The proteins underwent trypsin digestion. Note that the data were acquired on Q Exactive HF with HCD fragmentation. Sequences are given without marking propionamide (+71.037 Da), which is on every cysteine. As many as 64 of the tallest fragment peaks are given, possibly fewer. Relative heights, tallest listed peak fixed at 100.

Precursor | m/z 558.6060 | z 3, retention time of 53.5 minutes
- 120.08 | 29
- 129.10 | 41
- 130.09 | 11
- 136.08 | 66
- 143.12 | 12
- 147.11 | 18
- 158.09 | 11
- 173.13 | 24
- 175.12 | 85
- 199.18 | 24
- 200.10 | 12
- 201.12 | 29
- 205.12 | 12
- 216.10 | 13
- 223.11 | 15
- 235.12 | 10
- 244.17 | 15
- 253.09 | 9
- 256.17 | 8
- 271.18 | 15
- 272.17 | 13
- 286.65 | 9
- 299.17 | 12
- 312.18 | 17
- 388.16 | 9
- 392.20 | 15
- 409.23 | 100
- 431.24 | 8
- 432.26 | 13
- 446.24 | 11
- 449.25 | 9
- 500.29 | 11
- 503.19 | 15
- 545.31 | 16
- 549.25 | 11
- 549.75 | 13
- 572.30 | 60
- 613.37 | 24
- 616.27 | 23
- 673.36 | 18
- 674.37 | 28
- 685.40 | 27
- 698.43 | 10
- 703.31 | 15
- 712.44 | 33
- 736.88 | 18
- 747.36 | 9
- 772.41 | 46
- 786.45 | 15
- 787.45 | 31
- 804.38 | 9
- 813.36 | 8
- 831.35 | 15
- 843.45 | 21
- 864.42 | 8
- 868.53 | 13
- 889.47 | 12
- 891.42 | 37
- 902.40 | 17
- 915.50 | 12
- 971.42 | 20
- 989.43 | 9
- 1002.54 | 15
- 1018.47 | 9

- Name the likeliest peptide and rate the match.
  SYHDLSQASLYPHR
Probability: 0.99

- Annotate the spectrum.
  136.08,imm Y
158.09,y1-17
173.13,internal LS-28
175.12,y1
200.10,internal QA
201.12,internal LS
205.12,y3(2+)
216.10,internal SQ
223.11,a2
235.12,internal PH
253.09,internal HD
286.65,y4(2+)
312.18,y2
388.16,b3
392.20,y3-17
409.23,y3
503.19,b4
572.30,y4
616.27,b5
703.31,b6
772.41,y6
813.36,b7-18
843.45,y7
902.40,b8
971.42,b9-18
989.43,b9

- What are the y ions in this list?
  y1, y2, y3, y4, y6 and y7.

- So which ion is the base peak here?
  mz=409.23; ion=y3; description=the last 3 residues (PHR), charge 1+

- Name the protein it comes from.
  Tyrosine-protein phosphatase non-receptor type 13 (PTPN13, Q12923), residues 969 to 982.

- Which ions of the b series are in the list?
  b3, b4, b5, b6, b8 and b9.